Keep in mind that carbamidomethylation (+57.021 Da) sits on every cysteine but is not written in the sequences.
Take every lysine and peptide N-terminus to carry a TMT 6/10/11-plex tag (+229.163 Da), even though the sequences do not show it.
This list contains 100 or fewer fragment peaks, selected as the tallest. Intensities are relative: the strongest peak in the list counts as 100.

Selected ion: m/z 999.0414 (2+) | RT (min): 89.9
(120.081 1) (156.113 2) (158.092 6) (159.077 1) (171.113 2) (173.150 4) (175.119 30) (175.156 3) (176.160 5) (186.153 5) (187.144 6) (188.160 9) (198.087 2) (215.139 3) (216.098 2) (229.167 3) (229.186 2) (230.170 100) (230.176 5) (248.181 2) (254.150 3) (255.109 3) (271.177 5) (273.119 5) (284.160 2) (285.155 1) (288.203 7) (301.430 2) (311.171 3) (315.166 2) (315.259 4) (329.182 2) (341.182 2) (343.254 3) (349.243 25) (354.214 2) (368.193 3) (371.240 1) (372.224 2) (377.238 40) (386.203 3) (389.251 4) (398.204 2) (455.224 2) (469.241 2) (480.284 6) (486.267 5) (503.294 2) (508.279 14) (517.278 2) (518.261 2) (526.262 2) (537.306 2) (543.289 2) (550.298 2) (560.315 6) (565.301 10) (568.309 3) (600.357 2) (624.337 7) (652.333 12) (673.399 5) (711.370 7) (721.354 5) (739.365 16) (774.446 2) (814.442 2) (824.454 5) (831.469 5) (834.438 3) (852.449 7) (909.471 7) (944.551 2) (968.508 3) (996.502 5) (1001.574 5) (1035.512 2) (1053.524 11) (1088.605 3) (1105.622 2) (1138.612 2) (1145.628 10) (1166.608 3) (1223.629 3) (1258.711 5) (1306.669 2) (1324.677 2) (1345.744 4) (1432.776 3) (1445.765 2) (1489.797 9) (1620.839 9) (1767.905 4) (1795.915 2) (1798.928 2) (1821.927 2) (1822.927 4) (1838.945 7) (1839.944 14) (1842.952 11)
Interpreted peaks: 230.170 whole tag, 377.238 b1, 175.119 y1, 349.243 a1, 739.365 b5, 508.279 b2, 652.333 b4, 1053.524 b9, 1145.628 y12, 565.301 b3, 1620.839 y17, 1489.797 y16, 711.370 a5, 909.471 b7, 852.449 b6, 288.203 y2, 624.337 a4, 187.144 TL-CO internal, 560.315 y5, 480.284 a2, 158.092 y1-NH3, 271.177 y2-NH3, 824.454 a6, 486.267 y4-NH3, 1258.711 y13, 831.469 y8, 996.502 b8, 1001.574 y10, 273.119 GNT internal, 721.354 b5-H2O, 673.399 y6, 389.251 y3, 1345.744 y14, 1432.776 y15, 1166.608 b10, 255.109 GNT-H2O internal, 1223.629 b11, 215.139 TL internal, 1088.605 y11, 834.438 b6-H2O, 311.171 NTI-H2O internal, 386.203 TLGN internal, 968.508 a8, 1324.677 b12, 1035.512 b9-H2O, 503.294 y4, 944.551 y9, 774.446 y7, 216.098 NT internal, 372.224 y3-NH3, 1138.612 a10, 543.289 y5-NH3, 329.182 NTI internal, 1306.669 b12-H2O, 198.087 NT-H2O internal, 315.166 LGSG internal, 814.442 y8-NH3, 537.306 a3, 171.113 LG internal, 285.155 LGN internal, 159.077 GT internal, 371.240 y3-H2O, 120.081 imm. F
Candidates, best first: {"FMGSSLGSGLGTLGNTIR": "secure"}
Error: +3.4 ppm
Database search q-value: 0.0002
Source protein: Protein piccolo (Pclo, Q9QYX7)
Residues: 4183-4200
Species: Mus musculus

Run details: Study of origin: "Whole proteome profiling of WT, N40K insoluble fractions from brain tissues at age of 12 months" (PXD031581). Species sampled: Mus musculus. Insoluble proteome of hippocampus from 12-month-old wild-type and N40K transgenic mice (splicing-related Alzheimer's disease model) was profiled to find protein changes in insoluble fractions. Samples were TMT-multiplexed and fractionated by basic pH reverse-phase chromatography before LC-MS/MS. Conditions of this sample: run type: fraction series; material: hippocampus; time: 12 months of age; extract: RIPA-insoluble fraction (8 M urea, 2% SDS); tmt mix: wild type and N40K transgenic; fraction: 33. Protein digestion was performed with trypsin. Run on Q Exactive HF, fragmented with HCD.